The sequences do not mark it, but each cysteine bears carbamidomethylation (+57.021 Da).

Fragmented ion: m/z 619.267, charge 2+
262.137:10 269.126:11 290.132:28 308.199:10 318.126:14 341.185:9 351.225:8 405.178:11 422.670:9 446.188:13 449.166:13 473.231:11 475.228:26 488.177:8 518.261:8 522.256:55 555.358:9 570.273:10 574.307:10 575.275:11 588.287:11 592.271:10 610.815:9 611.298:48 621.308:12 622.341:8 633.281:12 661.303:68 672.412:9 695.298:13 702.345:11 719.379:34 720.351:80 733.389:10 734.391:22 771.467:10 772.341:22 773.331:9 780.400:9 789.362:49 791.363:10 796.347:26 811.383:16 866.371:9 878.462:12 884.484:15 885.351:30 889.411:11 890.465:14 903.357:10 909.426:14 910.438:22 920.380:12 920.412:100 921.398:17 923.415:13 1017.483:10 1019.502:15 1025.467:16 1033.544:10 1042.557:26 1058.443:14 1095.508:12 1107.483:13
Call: MWMQWGDQR
Probability correct: 98%
Close rivals: nothing close
PTMs: none | Calculated mass: 1236.5168 Da | Explained intensity: 20% | Cleavages seen: 4 of 8 | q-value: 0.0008 | Order not fixed by the main ion series: M1-W2, G6-R9
Ion assignments:
262.137 10 ?
269.126 11 ?
290.132 28 a2
308.199 10 ?
318.126 14 b2
341.185 9 ?
351.225 8 ?
405.178 11 ?
422.670 9 ?
446.188 13 internal-WMQ
449.166 13 b3
473.231 11 ?
475.228 26 y4
488.177 8 ?
518.261 8 ?
522.256 55 ?
555.358 9 ?
570.273 10 ?
574.307 10 ?
575.275 11 ?
588.287 11 ?
592.271 10 ?
610.815 9 ?
611.298 48 ?
621.308 12 ?
622.341 8 ?
633.281 12 ?
661.303 68 y5
672.412 9 ?
695.298 13 ?
702.345 11 ?
719.379 34 ?
720.351 80 ?
733.389 10 ?
734.391 22 ?
771.467 10 ?
772.341 22 y6-NH3
773.331 9 ?
780.400 9 ?
789.362 49 y6
791.363 10 ?
796.347 26 ?
811.383 16 ?
866.371 9 ?
878.462 12 ?
884.484 15 ?
885.351 30 ?
889.411 11 ?
890.465 14 ?
903.357 10 ?
909.426 14 ?
910.438 22 ?
920.380 12 ?
920.412 100 ?
921.398 17 ?
923.415 13 ?
1017.483 10 ?
1019.502 15 ?
1025.467 16 ?
1033.544 10 ?
1042.557 26 ?
1058.443 14 ?
1095.508 12 ?
1107.483 13 ?
Further peaks fit a co-eluting peptide: AFEGIPTPYDK [z=2] - y2 262.137, b4 405.178, b5 518.261, y4 522.256, y6 720.351, y8 890.465, y9 1019.502

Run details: The sample comes from Adineta vaga. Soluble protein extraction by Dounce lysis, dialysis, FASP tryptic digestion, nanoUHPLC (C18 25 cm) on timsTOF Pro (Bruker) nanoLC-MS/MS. Conditions of this sample: material: whole animal soluble protein extract. The protein sample was treated with trypsin for digestion. Recorded on timsTOF Pro.